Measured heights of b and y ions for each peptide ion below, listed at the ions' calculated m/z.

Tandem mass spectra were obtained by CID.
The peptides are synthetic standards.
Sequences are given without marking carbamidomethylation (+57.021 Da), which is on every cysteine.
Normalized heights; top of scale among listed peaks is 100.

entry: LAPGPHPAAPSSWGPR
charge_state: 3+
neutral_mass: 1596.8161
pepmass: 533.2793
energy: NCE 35
Mz: [185.128,393.698,515.273,707.355]
abundance: [9,6,3,100]
assignment: ["b2","y7++","y4","y14++"]

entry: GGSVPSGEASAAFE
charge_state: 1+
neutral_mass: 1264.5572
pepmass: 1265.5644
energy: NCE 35
Mz: [595.272,671.299,724.315,742.337,781.336,829.369,900.406,965.421,971.443,1064.490,1118.511,1151.521]
abundance: [1,9,4,3,3,2,9,100,17,7,22,2]
assignment: ["y6","b8","y7","b9","y8","b10","b11","y10","b12","y11","b13","y12"]

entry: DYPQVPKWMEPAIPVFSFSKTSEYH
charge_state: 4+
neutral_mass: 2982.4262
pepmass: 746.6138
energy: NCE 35
Mz: [570.623,603.277,637.797,714.843,771.385,778.384,794.393,828.425,855.430,919.952,1274.587]
abundance: [59,14,14,32,9,5,55,18,100,14,9]
assignment: ["y15+++","b5","b10++","y12++","y13++","b13++","y20+++","b7","y15++","y16++","b10"]

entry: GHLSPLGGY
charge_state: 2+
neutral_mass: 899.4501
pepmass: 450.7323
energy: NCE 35
Mz: [182.081,195.088,239.103,296.124,308.172,360.195,395.204,409.208,506.261,593.293,605.341,662.362,719.383]
abundance: [62,1,32,40,10,18,31,2,32,9,72,46,100]
assignment: ["y1","b2","y2","y3","b3","b8++","b4","y4","y5","y6","b6","b7","b8"]

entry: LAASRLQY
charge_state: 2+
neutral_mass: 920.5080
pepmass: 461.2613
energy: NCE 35
Mz: [182.081,185.128,256.166,310.140,343.198,369.201,370.724,404.719,423.224,499.299,579.325,612.383,666.357,737.394,740.441,808.431]
abundance: [34,39,7,6,2,15,45,6,6,10,5,15,18,100,64,12]
assignment: ["y1","b2","b3","y2","b4","y6++","b7++","y7++","y3","b5","y4","b6","y5","y6","b7","y7"]

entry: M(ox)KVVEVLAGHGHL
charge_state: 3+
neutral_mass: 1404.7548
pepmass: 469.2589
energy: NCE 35
Mz: [232.124,260.635,269.161,276.138,296.154,302.162,326.182,351.696,352.696,375.206,402.230,408.238,443.757,463.241,474.274,516.285,520.263,540.797,565.819,569.308,591.300,603.317,629.867,637.837,702.385,704.384,803.452,815.470,886.507,932.495,943.528]
abundance: [11,17,9,8,40,3,14,16,48,12,22,29,17,23,3,22,84,10,54,3,100,37,13,55,85,38,5,22,5,1,3]
assignment: ["y4++","y5++","y2","b2","y6++","b5++","y3","b6++","y7++","b3","y8++","b7++","b8++","y4","b4","y10++","y5","b10++","y11++","b11++","y6","b5","y12++","b12++","b6","y7","y8","b7","b8","y9","b9"]

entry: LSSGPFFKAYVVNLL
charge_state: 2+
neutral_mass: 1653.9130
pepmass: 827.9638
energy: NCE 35
Mz: [359.229,458.297,557.366,589.298,599.319,648.853,655.879,684.390,705.874,720.429,727.906,736.366,762.417,771.422,864.461,919.561,935.499,1066.630,1098.562,1197.630,1296.699,1310.751,1410.742]
abundance: [4,4,2,3,4,10,1,1,26,2,2,7,100,3,4,4,7,2,9,22,28,2,4]
assignment: ["y3","y4","y5","b6","b11++","b12++","y11++","y12++","b13++","y6","y13++","b7","b14++","y14++","b8","y8","b9","y9","b10","b11","b12","y11","b13"]

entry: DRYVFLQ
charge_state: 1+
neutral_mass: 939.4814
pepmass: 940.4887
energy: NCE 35
Mz: [407.229,506.297,534.267,681.336,794.420,825.462]
abundance: [2,2,2,9,30,100]
assignment: ["y3","y4","b4","b5","b6","y6"]